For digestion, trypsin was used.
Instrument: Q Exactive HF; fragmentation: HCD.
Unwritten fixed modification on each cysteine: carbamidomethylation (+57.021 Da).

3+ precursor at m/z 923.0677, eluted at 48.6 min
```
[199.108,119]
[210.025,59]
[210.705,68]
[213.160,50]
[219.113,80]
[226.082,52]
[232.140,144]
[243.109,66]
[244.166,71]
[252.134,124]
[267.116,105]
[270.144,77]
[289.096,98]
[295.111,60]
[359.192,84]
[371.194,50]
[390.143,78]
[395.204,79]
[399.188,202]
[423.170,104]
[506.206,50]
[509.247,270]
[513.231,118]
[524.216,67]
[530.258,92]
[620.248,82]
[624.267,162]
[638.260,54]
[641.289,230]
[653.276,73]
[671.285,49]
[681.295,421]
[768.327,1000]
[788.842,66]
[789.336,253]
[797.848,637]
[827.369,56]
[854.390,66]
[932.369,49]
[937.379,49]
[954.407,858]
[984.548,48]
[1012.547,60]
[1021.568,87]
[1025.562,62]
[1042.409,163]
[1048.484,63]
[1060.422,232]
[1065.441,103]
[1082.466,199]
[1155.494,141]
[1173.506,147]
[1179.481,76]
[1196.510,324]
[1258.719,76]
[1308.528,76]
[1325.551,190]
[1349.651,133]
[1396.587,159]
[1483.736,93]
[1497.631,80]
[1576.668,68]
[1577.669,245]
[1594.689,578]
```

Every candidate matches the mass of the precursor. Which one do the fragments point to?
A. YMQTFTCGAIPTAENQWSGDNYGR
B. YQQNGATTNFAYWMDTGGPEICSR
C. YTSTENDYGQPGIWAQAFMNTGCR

A fits best. b and y ion matches: 22 for A, 1 for B and 2 for C.

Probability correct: 99%
Fragment assignments: 232.14 -> y2+ +GR, 395.20 -> y3+ +Y, 509.25 -> y4+ +N, 624.27 -> y5+ +D, 681.30 -> y6+ +G, 768.33 -> y7+ +S, 954.41 -> y8+ +W, 1082.47 -> y9+ +Q, 1196.51 -> y10+ +N, 1325.55 -> y11+ +E, 1396.59 -> y12+ +A, 1497.63 -> y13+ +T, 1594.69 -> y14+ +P, 797.85 -> y14++, 854.39 -> y15++ +I, 295.11 -> b2+ +YM, 423.17 -> b3+ +Q, 524.22 -> b4+ +T, 671.29 -> b5+ +F, 932.37 -> b7+ +TC, 1060.42 -> b9+ +GA, 1173.51 -> b10+ +I, 937.38 -> y8-NH3+, 1065.44 -> y9-NH3+, 1179.48 -> y10-NH3+, 1308.53 -> y11-NH3+, 1576.67 -> y14-H2O+, 1577.67 -> y14-NH3+, 788.84 -> y14-H2O++, 789.34 -> y14-NH3++, 506.21 -> b4-H2O+, 653.28 -> b5-H2O+, 1042.41 -> b9-H2O+, 1155.49 -> b10-H2O+, 267.12 -> a2+, 199.11 -> internal PT, 243.11 -> internal NQ, 252.13 -> internal PTA-H2O, 270.14 -> internal PTA, 289.10 -> internal CGA, 390.14 -> internal TCGA, 399.19 -> internal PTAE, 513.23 -> internal PTAEN, 641.29 -> internal PTAENQ